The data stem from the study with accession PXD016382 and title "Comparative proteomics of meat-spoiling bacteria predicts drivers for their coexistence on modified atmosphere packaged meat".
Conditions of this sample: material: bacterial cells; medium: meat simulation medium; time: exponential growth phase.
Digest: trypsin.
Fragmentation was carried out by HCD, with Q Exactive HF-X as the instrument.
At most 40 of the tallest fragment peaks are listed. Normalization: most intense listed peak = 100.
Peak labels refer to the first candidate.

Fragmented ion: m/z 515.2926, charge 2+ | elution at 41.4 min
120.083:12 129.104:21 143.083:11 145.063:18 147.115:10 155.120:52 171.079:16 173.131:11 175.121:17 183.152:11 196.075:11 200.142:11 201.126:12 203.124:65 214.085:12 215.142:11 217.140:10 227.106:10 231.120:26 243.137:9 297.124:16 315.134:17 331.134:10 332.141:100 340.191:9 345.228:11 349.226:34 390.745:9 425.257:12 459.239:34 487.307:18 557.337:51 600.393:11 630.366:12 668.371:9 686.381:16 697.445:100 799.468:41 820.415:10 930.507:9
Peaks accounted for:
  129.10 y1-H2O
  147.12 y1
  200.14 y2-H2O
  201.13 y2-NH3
  203.12 a2
  231.12 b2
  340.19 IEP internal
  557.34 y5
  668.37 y6-H2O
  686.38 y6
  799.47 y7
  930.51 y8
Leading candidate: VMIEPEIAK, confident, 99%
Modifications: none
Molecular formula: C46H80N10O14S
Precursor error: +12.6 ppm
Bond coverage: 5 of 8